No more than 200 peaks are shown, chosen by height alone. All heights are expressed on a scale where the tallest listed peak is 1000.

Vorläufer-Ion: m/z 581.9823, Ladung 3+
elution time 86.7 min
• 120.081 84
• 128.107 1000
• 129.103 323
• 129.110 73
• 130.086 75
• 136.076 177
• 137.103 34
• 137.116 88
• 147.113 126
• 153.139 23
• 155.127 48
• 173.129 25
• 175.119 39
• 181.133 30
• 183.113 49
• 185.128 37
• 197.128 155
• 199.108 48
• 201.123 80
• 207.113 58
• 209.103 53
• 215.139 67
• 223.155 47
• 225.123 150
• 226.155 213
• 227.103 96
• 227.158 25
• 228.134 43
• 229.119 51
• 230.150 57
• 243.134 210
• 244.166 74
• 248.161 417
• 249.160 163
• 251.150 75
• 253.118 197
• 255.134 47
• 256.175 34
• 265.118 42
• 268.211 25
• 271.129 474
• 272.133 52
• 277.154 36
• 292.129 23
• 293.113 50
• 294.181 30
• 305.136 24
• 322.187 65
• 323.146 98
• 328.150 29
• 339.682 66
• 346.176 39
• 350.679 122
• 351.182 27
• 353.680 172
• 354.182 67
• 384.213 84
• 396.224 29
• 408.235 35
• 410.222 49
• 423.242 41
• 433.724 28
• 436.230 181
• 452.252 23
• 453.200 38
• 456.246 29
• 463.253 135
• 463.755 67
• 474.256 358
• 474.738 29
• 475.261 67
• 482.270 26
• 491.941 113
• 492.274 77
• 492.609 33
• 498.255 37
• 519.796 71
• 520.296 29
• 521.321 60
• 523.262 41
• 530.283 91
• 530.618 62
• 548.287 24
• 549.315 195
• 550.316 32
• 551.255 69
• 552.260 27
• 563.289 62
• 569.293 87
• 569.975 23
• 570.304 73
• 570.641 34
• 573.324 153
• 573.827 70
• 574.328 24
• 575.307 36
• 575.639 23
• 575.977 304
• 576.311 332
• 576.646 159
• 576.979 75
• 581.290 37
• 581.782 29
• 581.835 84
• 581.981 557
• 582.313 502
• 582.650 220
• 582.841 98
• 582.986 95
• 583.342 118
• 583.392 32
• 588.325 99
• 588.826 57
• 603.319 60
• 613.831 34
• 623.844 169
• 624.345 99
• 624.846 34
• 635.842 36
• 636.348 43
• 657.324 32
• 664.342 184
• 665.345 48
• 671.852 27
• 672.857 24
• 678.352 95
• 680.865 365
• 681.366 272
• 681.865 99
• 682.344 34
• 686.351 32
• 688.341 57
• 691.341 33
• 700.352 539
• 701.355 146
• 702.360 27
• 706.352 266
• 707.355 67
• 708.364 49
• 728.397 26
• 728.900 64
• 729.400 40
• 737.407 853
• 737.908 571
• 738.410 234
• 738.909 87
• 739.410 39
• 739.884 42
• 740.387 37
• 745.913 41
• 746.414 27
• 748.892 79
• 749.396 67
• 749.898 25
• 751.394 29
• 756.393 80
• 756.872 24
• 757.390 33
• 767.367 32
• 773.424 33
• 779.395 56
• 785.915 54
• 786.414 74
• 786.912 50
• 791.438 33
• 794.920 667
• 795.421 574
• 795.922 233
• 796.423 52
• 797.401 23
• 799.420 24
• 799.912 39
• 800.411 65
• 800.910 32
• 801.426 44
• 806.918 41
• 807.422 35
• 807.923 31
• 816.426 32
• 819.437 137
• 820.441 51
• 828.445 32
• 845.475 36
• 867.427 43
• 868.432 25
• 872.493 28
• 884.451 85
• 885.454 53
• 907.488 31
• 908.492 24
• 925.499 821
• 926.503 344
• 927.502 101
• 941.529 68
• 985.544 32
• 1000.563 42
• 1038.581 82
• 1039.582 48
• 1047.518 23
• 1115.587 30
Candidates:
1. [Acetyl]-LDLNAHIPKPEPETK (75%)
Observed mass: 1742.925 Da
Ion assignments: a1 = 128.107 | y1-H2O = 129.103 | a1 isotope = 129.110 | y1-NH3 = 130.086 | y1 = 147.113 | int. PE-CO = 199.108 | int. AH = 209.103 | int. HI-CO = 223.155 | int. PK = 226.155 | int. PE = 227.103 | int. PK isotope = 227.158 | int. LN = 228.134 | y4-NH3++ = 229.119 | y2-H2O = 230.150 | a2 = 243.134 | y2 = 248.161 | int. HI = 251.150 | b2-H2O = 253.118 | b2 = 271.129 | b2 isotope = 272.133 | int. AHI = 322.187 | int. NAH = 323.146 | int. PET = 328.150 | y6++ = 350.679 | y6++ isotope = 351.182 | b6++ = 353.680 | b6++ isotope = 354.182 | b3 = 384.213 | b7++ = 410.222 | int. LNAH = 436.230 | int. PKPE = 452.252 | int. PEPE = 453.200 | y4-H2O = 456.246 | y8++ = 463.253 | y8++ isotope = 463.755 | y4 = 474.256 | y4 isotope = 475.261 | y13+++ = 491.941 | y13+++ isotope = 492.274 | y13+++ 2nd isotope = 492.609 | b4 = 498.255 | y9++ = 519.796 | y9++ isotope = 520.296 | y14+++ = 530.283 | y14+++ isotope = 530.618 | b5 = 569.293 | precursor-H2O+++ = 575.977 | precursor-H2O+++ isotope = 576.311 | precursor-H2O+++ 2nd isotope = 576.646 | precursor-H2O+++ 3rd isotope = 576.979 | precursor+++ = 581.981 | precursor+++ isotope = 582.313 | precursor+++ 2nd isotope = 582.650 | precursor+++ 3rd isotope = 582.986 | y10++ = 588.325 | y10++ isotope = 588.826 | y11++ = 623.844 | y11++ isotope = 624.345 | y11++ 2nd isotope = 624.846 | b11++ = 635.842 | b11++ isotope = 636.348 | y12++ = 680.865 | y12++ isotope = 681.366 | y12++ 2nd isotope = 681.865 | y6-H2O = 682.344 | b6-H2O = 688.341 | y6 = 700.352 | y6 isotope = 701.355 | y6 2nd isotope = 702.360 | b6 = 706.352 | b6 isotope = 707.355 | b6 2nd isotope = 708.364 | y13-H2O++ = 728.397 | y13-NH3++ = 728.900 | y13-NH3++ isotope = 729.400 | y13++ = 737.407 | y13++ isotope = 737.908 | y13++ 2nd isotope = 738.410 | y13++ 3rd isotope = 738.909 | b13-H2O++ = 739.884 | b13-H2O++ isotope = 740.387 | b13++ = 748.892 | b13++ isotope = 749.396 | b13++ 2nd isotope = 749.898 | y14-H2O++ = 785.915 | y14-NH3++ = 786.414 | y14-NH3++ isotope = 786.912 | a7 = 791.438 | y14++ = 794.920 | y14++ isotope = 795.421 | y14++ 2nd isotope = 795.922 | y14++ 3rd isotope = 796.423 | b14++ = 799.420 | b7-H2O = 801.426 | b7 = 819.437 | b7 isotope = 820.441 | y7 = 828.445 | y8-H2O = 907.488 | y8-H2O isotope = 908.492 | y8 = 925.499 | y8 isotope = 926.503 | y8 2nd isotope = 927.502 | y9 = 1038.581 | y9 isotope = 1039.582

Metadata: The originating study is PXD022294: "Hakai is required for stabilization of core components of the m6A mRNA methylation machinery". The material is from Drosophila melanogaster. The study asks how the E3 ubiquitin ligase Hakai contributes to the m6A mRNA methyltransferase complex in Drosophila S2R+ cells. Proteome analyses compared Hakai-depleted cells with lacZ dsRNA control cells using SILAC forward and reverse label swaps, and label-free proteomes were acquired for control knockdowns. S2R+ cells depleted by dsRNA over 6 days, MG132 for 6 h before RIPA lysis; SILAC heavy/light lysates mixed 1:1, in-gel trypsin digestion, C18 StageTips; LC-MS/MS on Q Exactive Plus, MaxQuant quantification. Recorded for this sample: strain: S2R+; material: cells; silac mix: Hakai knockdown (heavy) vs lacZ control knockdown (light), forward. Enzyme used for proteolysis: trypsin. Fragment spectra were generated by HCD and measured on Q Exactive Plus.